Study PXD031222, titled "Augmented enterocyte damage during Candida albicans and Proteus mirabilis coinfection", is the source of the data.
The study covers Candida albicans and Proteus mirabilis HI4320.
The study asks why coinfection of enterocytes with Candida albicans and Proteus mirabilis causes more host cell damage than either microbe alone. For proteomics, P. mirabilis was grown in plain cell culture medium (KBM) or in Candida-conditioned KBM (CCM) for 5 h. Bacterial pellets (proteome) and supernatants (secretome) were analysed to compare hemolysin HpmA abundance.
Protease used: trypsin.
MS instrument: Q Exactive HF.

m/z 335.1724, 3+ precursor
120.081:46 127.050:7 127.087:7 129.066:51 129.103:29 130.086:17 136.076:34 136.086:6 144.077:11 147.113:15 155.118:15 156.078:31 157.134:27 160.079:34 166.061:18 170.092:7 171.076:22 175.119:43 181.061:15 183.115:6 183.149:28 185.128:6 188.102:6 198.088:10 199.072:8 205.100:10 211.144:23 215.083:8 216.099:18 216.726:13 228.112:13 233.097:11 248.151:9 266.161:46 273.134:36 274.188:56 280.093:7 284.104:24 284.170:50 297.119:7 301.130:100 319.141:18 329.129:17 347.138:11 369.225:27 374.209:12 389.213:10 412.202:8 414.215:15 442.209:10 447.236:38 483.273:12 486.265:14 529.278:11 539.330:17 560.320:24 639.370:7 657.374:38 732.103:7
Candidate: MTNPLYHK
How sure: 0.99
Chemical formula: C45H70N12O12S
Theoretical neutral mass: 1002.4957 Da
Mass error: -0.3 ppm
Intensity explained: 32%
Protein: Aspartate carbamoyltransferase catalytic subunit (pyrB, B4F2M2)
Location: 1-8
Observed mass: 1002.495 Da
Stretches of unproven order: M1-T2
Peak identities: 129.103 [y1-18]; 130.086 [y1-17]; 136.076 [imm(Y)]; 147.113 [y1]; 205.100 [a2]; 215.083 [b2-18]; 233.097 [b2]; 266.161 [y2-18]; 284.170 [y2]; 319.141 [a3]; 329.129 [b3-18]; 347.138 [b3]; 374.209 [internal PLY]; 414.215 [internal LYH]; 447.236 [y3]; 560.320 [y4]; 657.374 [y5]